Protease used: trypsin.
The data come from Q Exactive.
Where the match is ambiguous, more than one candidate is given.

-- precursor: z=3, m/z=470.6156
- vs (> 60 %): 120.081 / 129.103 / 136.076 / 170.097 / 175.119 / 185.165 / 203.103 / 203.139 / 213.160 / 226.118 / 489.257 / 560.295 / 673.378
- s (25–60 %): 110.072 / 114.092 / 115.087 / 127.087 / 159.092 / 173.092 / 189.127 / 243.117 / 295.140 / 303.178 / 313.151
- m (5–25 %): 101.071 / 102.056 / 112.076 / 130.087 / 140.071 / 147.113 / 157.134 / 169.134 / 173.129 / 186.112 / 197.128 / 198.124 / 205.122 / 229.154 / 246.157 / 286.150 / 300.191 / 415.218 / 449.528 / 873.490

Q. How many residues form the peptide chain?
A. 12 residues in total.

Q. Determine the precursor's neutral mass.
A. Neutral mass: 1408.825 Da; formula: (m/z − 1.00728) × 3.

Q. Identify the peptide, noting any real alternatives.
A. LVVPQSLLAWQR, probability 99%

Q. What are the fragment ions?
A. y(4) = 560.30, y(5) = 673.38, a(2) = 185.17, b(2) = 213.16, y(3) = 489.26, y(1) = 175.12, int. PQS = 313.15, int. PQS-18 = 295.14, y(2) = 303.18, immonium W = 159.09, y(7) = 873.49, immonium Q = 101.07, y(2)-17 = 286.15

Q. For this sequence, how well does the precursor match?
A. The error is +4.2 ppm, given a calculated m/z of 470.6136.